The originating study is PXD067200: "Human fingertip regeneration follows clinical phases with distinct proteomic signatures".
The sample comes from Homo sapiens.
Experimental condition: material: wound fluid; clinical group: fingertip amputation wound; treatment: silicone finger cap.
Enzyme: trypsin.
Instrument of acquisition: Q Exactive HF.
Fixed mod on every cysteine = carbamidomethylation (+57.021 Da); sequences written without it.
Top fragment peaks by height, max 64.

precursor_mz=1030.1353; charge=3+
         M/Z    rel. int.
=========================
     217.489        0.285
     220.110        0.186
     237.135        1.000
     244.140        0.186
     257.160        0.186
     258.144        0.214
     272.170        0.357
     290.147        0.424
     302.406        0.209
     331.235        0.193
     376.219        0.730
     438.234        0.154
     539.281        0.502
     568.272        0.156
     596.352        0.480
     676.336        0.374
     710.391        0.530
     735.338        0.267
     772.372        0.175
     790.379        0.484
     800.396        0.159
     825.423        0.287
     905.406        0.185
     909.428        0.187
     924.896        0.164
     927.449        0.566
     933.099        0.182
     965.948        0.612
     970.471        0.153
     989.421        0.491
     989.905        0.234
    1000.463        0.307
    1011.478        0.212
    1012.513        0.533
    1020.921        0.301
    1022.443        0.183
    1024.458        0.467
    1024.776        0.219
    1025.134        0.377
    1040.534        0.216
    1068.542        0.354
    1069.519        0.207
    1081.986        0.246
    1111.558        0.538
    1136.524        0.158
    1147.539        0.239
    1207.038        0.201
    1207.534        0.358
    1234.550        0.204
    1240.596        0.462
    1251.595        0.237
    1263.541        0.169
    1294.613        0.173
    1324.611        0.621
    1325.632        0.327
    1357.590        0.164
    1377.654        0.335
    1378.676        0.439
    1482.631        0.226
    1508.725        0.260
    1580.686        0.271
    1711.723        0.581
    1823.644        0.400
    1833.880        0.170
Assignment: none found